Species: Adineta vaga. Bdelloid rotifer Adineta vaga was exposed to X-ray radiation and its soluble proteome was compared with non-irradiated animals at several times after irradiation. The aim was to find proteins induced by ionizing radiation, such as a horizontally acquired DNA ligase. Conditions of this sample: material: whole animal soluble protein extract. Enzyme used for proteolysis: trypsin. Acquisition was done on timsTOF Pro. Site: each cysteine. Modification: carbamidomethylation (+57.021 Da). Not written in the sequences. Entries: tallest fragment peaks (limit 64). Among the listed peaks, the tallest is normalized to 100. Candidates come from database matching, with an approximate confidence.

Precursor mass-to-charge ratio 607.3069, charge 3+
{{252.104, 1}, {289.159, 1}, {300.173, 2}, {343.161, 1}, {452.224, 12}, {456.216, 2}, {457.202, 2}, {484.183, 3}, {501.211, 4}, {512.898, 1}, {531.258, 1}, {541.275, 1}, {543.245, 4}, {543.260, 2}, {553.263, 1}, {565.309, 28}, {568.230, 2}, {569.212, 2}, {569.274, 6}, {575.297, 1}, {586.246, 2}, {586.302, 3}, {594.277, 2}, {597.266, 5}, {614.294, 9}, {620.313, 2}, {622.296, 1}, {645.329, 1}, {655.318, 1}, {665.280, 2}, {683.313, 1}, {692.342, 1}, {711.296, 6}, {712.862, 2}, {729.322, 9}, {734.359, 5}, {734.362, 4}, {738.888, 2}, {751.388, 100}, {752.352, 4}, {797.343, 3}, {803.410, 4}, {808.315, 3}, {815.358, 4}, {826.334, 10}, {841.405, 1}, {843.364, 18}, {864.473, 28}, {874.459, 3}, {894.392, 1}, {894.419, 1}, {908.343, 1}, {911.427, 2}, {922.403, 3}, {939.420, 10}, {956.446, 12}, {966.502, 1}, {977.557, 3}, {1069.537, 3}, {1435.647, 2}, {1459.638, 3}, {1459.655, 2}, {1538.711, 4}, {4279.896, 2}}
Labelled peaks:
ion	m/z
y2	289.159
internal-IW	300.173
internal-NID	343.161
y3	452.224
internal-NIDN	457.202
b4-NH3	484.183
b4	501.211
y4	565.309
a5	586.302
b5-NH3	597.266
b5	614.294
b6	729.322
y5-NH3	734.362
y5	751.388
b7-NH3	826.334
b7	843.364
y6	864.473
b8-NH3	939.420
b8	956.446
y7	977.557
b9	1069.537
Best match: WAENIDNIIWLYNR - near certain, 99%
Precursor mass error: -3.5 ppm
Intensity explained: 73%
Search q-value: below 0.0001
Protein match: Uncharacterized protein (EDS130_LOCUS35121, A0A816CDI1)
Residues: 192-205
Observed mass: 1818.899 Da